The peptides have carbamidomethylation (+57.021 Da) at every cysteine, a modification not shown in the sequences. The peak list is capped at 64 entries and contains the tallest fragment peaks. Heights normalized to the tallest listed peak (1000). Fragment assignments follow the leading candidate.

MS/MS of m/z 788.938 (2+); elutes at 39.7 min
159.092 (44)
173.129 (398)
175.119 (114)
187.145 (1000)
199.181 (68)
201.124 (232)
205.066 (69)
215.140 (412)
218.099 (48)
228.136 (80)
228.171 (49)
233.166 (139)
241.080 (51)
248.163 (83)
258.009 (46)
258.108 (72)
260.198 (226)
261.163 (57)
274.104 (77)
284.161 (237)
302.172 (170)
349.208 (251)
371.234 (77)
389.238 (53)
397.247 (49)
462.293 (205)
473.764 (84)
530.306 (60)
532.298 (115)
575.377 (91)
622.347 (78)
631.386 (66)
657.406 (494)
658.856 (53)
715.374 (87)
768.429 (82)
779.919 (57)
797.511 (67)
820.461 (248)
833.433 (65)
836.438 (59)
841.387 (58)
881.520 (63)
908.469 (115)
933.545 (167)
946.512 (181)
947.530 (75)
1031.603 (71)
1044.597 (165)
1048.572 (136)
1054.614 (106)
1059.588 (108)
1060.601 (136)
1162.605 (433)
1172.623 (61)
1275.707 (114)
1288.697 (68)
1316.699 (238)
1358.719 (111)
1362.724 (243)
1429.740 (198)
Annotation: int. LS-CO = 173.129, a2 = 187.145, int. LS = 201.124, b2 = 215.140, int. LN = 228.136, y2 = 248.163, b3-H2O = 284.161, b3 = 302.172, y3 = 349.208, b4-H2O = 397.247, y4 = 462.293, y5 = 575.377, y7 = 820.461, y8 = 933.545, y9 = 1048.572, y10 = 1162.605, y11 = 1275.707, y12 = 1362.724
First choice: TLSLNDLNMIITTK
Estimated probability: 0.99
Theoretical neutral mass: 1575.8542 Da | Matched intensity: 51% | Backbone bonds with an ion: 10 of 13 | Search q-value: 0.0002 | Precursor neutral mass: 1575.861 Da | Stretches of unproven order: T1-L2, N8-M9, T13-K14

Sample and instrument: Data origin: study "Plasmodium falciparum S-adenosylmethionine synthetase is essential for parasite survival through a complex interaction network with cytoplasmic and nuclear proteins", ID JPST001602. Conditions of this sample: organism: Plasmodium falciparum; strain: NF54; extract: streptavidin pull-down of biotinylated proteins; method: nanoLC-MS/MS Orbitrap Exploris 480 DDA positive mode. The digesting enzyme was trypsin. The fragmentation method was HCD.